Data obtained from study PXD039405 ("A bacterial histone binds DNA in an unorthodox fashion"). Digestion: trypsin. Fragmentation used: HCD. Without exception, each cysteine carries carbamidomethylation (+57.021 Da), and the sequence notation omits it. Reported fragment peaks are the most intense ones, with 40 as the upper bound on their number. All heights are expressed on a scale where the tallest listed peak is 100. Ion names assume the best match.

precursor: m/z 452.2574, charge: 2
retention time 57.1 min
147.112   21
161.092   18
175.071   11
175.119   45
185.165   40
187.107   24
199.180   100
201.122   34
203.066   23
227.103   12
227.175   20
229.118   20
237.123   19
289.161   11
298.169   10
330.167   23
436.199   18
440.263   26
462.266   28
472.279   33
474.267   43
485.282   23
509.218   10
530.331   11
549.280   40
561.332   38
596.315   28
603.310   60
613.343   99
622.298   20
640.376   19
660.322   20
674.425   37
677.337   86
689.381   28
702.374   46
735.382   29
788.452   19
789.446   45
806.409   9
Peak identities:
175.119 → y1
289.161 → y2
436.199 → y3
549.280 → y4
677.337 → y5
227.175 → b2
485.282 → y4-CH4SO
613.343 → y5-CH4SO
199.180 → a2
Potential peptides: {"LIQIM[Oxidation]NR": "confident"}
Modified residues: oxidation on M5 | Theoretical neutral mass: 902.5008 Da | Precursor error: -0.6 ppm | Bonds covered: 5 of 6 | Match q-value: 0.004 | Protein match: Hemerythrin-like domain-containing protein (B9G79_01835, A0A1Z3N4Q9) | Position in protein: 27-33 | Species: Bdellovibrio bacteriovorus | Observed mass: 902.500 Da